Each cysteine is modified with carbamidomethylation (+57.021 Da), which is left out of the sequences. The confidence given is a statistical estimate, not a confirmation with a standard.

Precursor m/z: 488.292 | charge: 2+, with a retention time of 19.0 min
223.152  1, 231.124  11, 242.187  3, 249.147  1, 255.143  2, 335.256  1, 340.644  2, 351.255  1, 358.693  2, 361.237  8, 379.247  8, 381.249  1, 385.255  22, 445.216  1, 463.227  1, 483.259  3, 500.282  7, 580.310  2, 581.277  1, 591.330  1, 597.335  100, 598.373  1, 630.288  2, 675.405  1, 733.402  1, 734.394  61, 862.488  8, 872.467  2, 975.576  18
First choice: IKHPDLPR, 99%
Mods: none
Molecular formula: C44H74N14O11
Monoisotopic mass: 974.5661 Da
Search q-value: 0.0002
Neutral mass: 974.569 Da
Peak identities: y3 +LPR (385.255), y4 +D (500.282), y5 +P (597.335), y6 +H (734.394), y7 +K (862.488), b2 +IK (242.187), b3 +H (379.247), b5 +PD (591.330), y2-17 (255.143), y4-17 (483.259), y5-17 (580.310), y6-18^2 (358.693), b3-18 (361.237), p (975.576), int. HPDL (463.227)

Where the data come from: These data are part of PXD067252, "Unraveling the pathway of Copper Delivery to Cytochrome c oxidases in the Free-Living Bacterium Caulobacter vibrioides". Organism(s): Caulobacter vibrioides NA1000. Proteolysis: trypsin. Tandem mass spectra were obtained on timsTOF Pro.